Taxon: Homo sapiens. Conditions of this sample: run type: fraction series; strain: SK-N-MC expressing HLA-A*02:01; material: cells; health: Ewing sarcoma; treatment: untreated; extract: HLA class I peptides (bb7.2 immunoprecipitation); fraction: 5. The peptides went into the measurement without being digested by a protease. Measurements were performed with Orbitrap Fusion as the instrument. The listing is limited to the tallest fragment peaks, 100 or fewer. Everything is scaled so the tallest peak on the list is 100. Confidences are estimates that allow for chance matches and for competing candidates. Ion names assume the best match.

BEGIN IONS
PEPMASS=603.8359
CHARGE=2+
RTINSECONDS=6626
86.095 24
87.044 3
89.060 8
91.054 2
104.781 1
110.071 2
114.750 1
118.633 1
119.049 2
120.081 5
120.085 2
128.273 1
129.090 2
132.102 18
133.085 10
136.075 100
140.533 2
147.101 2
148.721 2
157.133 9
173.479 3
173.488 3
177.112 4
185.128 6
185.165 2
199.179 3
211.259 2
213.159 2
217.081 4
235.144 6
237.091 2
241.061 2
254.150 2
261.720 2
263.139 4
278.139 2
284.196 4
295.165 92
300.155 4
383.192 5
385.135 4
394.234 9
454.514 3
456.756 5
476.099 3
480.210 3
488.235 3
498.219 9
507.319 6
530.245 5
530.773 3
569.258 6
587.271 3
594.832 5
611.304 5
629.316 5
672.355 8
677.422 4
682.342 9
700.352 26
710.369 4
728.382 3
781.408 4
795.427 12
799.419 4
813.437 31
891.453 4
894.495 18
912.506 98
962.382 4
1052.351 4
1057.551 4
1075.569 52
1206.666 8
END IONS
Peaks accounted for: 136.08 (Imm-Y), 912.51 (b9), 295.17 (y2), 1075.57 (b10), 813.44 (b8), 700.35 (b7), 86.10 (Imm-L/I), 132.10 (y1), 894.50 (b9-H2O), 795.43 (b8-H2O), 682.34 (b7-H2O), 157.13 (a2), 394.23 (y3), 1206.67 (precursor), 672.36 (a7), 185.13 (b2), 235.14 (internal-VY-CO), 507.32 (y4), 569.26 (b6-H2O), 530.25 (b5), 383.19 (b4-H2O), 594.83 (precursor-H2O 2+), 677.42 (y6), 284.20 (internal-GLL), 217.08 (internal-SE), 1057.55 (b10-H2O), 263.14 (internal-VY), 300.16 (internal-EGL), 587.27 (b6), 213.16 (internal-LV), 185.17 (internal-LV-CO), 254.15 (b3-H2O)
Plausible peptides: {"ALSEEGLLVYL": 0.99}
Molecular formula: C56H91N11O18; Theoretical neutral mass: 1205.6544 Da; Matched intensity: 81%; Backbone bonds with an ion: 7 of 10; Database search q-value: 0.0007; Source protein: Ubiquitin-protein ligase E3C (UBE3C, Q15386); Residues: 332-342; Taxon: Homo sapiens; Observed mass: 1205.657 Da